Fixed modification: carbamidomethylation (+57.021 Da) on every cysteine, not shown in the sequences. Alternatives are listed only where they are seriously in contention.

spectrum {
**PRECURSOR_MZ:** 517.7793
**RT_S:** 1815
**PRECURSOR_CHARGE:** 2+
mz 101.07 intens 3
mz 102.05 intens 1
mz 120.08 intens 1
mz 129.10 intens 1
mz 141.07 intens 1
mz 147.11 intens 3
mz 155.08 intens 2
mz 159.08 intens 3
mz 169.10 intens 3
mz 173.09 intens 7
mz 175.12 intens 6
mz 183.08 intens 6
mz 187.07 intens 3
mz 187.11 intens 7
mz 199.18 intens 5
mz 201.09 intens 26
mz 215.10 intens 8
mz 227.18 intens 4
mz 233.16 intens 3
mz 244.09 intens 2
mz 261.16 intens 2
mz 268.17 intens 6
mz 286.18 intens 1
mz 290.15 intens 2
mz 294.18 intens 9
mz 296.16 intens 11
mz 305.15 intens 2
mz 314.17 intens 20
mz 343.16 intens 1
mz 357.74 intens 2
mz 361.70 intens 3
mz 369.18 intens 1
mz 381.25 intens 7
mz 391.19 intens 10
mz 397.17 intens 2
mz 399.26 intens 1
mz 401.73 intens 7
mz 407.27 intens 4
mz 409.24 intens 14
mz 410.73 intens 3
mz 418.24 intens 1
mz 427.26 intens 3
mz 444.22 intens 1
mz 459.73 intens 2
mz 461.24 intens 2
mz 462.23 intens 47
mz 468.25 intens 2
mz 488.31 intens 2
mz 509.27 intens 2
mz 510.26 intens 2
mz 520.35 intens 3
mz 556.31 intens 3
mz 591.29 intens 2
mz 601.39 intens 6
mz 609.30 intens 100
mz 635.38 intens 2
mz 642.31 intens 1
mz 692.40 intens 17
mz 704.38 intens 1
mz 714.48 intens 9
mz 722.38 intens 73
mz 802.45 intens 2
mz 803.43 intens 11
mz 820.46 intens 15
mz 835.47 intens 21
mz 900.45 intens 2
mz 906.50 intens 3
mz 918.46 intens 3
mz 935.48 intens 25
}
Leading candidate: VDQGDLIFK 99%
Mods: none
Formula: C47H75N11O15
Monoisotopic mass: 1033.5444 Da
Precursor error: -0.4 ppm
Matched intensity: 23%
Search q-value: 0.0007
Protein: Protein translocase subunit SecA (secA, A0A0D8FVV7)
Position in protein: 402-410
Precursor neutral mass: 1033.544 Da
Peak labels: {"935.48": "y(8)", "692.40": "y(6)", "820.46": "y(7)", "803.43": "y(7)-NH3", "294.18": "y(2)", "215.10": "b(2)", "401.73": "y(7)-H2O++", "187.11": "a(2)", "407.27": "y(3)", "147.11": "y(1)", "520.35": "y(4)", "101.07": "Q immonium", "918.46": "y(8)-NH3", "410.73": "y(7)++", "802.45": "y(7)-H2O", "459.73": "y(8)-NH3++", "509.27": "precursor-NH3++", "468.25": "y(8)++", "635.38": "y(5)", "343.16": "b(3)", "120.08": "F immonium", "129.10": "y(1)-H2O"}
Likely also present: QAILFATDR/2 at m/z 517.79, with y(1) 175.12, y(2) 290.15, y(3) 391.19, y(4) 462.23, y(5) 609.30, y(6) 722.38, y(7) 835.47, y(8) 906.50

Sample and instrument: Sample source (organism): Ferrimicrobium acidiphilum DSM 19497. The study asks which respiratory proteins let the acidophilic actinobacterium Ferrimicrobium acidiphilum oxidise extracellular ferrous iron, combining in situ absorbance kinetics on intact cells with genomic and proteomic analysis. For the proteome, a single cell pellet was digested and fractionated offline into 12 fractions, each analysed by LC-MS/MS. Sample conditions: strain: DSM 19497; material: cells. The proteins were cleaved with trypsin. Mass spectrometer Orbitrap Fusion, fragmentation HCD.